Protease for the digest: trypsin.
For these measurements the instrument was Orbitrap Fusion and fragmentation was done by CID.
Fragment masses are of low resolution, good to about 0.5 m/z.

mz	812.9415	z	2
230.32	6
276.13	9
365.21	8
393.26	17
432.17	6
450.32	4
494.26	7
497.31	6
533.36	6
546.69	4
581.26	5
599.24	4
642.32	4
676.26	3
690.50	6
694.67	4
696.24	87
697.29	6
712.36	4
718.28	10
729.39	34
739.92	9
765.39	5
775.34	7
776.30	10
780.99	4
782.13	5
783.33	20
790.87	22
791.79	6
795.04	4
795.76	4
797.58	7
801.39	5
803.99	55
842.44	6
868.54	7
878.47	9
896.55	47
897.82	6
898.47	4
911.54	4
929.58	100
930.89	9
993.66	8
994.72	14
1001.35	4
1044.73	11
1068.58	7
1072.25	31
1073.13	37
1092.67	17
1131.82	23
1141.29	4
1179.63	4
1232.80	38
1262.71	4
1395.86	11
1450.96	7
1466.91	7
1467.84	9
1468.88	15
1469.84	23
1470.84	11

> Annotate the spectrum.
y5 = 533.36; y7 = 729.39; y8 = 842.44; y9 = 929.58; y10 = 1044.73; y11 = 1131.82; y12 = 1232.80; b1 = 393.26; b2 = 494.26; b3 = 581.26; b4 = 696.24; b5 = 783.33; b6 = 896.55; b7 = 993.66; b8 = 1092.67; b9 = 1179.63; b12 = 1450.96; y7-NH3 = 712.36; y9-H2O = 911.54; b5-H2O = 765.39; b6-H2O = 878.47; b10-H2O = 1262.71; a1 = 365.21; a6 = 868.54; precursor-H2O++ = 803.99; b4 13C = 697.29

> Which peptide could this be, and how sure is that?
(+229.16)-YTSDSLPVSTLGR
Match probability: 99%

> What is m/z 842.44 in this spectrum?
That peak, m/z 842.44, is y8: the last 8 residues (LPVSTLGR), charge 1+.

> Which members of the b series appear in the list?
b1, b2, b3, b4, b5, b6, b7, b8, b9 and b12.

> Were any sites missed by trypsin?
No.